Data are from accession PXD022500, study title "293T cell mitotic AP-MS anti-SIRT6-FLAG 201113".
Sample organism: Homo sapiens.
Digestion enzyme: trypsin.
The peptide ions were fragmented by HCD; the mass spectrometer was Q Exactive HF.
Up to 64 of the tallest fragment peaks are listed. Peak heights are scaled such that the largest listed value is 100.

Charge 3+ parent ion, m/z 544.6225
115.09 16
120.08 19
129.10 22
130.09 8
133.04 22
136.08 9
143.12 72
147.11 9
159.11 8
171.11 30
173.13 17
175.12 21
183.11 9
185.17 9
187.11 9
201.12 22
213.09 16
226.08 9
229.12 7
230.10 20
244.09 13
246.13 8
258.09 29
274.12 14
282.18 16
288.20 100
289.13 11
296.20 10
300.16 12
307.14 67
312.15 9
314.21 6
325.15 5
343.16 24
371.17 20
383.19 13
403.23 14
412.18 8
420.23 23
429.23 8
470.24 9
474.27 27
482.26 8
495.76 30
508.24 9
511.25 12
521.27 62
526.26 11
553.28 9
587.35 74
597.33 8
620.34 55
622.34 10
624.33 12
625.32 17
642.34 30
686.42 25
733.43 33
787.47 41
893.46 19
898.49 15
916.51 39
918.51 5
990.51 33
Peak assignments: 147.11: y1 +K, 307.14: y2 +C[Carbamidomethyl], 420.23: y3 +L, 521.27: y4 +T, 620.34: y5 +V, 733.43: y6 +I, 893.46: y7 +C[Carbamidomethyl], 990.51: y8 +P, 495.76: y8 2+, 201.12: b2 +LS, 429.23: b4 +VE, 642.34: b6 +NV, 129.10: y1-H2O, 130.09: y1-NH3, 289.13: y2-H2O, 183.11: b2-H2O, 282.18: b3-H2O, 624.33: b6-H2O, 625.32: b6-NH3, 173.13: a2, 296.20: internal-IVT-H2O, 314.21: internal-IVT, 325.15: internal-VEN-H2O, 343.16: internal-VEN, 371.17: internal-PC[Carbamidomethyl]I, 470.24: internal-VPC[Carbamidomethyl]I, 133.04: immonium C(cam)
Leading candidate: LSVENVPC[Carbamidomethyl]IVTLC[Carbamidomethyl]K (prob. 99%)
Error: +2.1 ppm
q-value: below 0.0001
From protein: Exosome complex component RRP42 (EXOSC7, Q15024)
Neutral mass: 1630.846 Da
Order not fixed by the main ion series: L1-S2, V3-E4, N5-V6